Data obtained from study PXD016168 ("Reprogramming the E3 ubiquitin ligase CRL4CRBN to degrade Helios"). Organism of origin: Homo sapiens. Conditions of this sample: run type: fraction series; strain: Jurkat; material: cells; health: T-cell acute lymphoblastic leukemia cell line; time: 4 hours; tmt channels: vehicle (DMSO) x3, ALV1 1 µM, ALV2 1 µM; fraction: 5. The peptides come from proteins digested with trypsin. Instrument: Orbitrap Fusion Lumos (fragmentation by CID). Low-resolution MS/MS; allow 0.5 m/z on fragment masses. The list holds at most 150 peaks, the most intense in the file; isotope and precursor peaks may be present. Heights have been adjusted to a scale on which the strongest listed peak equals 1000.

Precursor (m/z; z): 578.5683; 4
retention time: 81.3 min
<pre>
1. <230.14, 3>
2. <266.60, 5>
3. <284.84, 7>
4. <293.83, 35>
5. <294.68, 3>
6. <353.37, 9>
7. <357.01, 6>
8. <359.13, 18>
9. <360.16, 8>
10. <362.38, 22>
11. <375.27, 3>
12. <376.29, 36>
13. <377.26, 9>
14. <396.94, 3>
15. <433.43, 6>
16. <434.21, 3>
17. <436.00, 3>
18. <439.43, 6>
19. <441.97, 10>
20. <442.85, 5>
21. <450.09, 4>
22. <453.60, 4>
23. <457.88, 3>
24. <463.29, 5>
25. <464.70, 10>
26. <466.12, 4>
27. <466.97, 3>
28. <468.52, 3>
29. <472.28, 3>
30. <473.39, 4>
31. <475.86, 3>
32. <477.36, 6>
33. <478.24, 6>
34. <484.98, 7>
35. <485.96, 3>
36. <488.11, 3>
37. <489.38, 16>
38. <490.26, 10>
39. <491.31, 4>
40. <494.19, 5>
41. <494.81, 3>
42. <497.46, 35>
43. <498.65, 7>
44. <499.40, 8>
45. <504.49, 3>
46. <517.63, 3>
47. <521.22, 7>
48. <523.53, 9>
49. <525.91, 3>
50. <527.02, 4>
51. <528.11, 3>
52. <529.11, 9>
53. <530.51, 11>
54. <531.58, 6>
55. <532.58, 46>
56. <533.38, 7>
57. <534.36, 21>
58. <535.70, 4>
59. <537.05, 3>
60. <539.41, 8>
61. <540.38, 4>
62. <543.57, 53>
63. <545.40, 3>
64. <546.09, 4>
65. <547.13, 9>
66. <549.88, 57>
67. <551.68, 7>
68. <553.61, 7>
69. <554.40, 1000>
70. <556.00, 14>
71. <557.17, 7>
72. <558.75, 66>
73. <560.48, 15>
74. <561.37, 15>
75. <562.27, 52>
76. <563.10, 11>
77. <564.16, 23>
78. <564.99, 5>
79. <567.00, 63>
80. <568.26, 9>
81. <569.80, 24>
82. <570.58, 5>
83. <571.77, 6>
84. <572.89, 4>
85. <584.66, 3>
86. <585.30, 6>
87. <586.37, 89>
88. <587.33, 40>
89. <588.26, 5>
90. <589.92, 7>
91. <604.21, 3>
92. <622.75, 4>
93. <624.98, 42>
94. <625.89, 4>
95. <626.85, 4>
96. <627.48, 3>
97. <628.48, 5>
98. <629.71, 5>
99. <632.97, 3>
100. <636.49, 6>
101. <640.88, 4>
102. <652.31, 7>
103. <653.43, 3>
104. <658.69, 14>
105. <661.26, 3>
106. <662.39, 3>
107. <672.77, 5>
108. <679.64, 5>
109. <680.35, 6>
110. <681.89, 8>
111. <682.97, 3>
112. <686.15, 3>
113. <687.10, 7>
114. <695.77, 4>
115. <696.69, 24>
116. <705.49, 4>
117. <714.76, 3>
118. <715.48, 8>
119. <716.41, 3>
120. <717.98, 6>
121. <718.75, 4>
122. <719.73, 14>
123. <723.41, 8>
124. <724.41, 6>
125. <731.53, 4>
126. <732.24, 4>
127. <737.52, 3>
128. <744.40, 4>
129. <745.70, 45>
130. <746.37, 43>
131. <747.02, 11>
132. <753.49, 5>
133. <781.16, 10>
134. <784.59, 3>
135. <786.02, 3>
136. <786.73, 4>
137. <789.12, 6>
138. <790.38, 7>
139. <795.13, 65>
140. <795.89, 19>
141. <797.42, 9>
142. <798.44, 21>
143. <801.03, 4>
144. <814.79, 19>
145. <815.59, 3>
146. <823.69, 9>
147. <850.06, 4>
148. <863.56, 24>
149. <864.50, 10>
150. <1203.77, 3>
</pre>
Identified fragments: y1 = 376.29, y3 = 586.37, y3++ = 293.83, y7++ = 532.58, b8++ = 624.98, b10-H3PO4++ = 696.69, b11-H3PO4++ = 746.37, precursor-H3PO4++++ = 554.40, y1 isotope = 377.26, y3 isotope = 587.33
First choice: (+229.16)-RIS(+79.97)GC(+57.02)LHDIQVHPIK(+229.16)
Conf.: favoured
Alternative assignments: n/a
Precursor neutral mass: 2310.244 Da